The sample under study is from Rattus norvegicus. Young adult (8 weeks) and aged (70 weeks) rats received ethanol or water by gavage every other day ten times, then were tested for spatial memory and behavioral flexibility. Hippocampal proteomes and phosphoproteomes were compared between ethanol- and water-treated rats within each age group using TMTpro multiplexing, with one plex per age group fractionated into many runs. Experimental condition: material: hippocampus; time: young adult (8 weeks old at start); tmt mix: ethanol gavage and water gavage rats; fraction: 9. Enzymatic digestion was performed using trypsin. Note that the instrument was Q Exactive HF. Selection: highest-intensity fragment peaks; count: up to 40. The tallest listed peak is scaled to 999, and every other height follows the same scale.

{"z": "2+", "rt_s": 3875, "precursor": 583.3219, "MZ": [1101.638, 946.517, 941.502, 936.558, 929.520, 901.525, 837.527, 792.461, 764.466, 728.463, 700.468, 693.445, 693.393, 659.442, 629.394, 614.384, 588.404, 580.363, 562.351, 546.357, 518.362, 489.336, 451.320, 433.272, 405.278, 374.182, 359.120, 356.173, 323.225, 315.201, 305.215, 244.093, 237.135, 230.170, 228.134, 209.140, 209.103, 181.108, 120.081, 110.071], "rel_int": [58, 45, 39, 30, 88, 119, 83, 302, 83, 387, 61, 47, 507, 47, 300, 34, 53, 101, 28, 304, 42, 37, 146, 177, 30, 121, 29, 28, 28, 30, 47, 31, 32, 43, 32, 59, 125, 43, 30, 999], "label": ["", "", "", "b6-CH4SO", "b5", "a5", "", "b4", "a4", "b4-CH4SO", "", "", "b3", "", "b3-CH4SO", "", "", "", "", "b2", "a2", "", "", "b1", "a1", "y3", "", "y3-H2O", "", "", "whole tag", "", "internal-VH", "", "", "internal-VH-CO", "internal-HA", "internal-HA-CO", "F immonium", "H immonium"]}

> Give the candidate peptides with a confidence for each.
(tmtpro)-QLM(ox)VHAF
Conf.: strong, 95%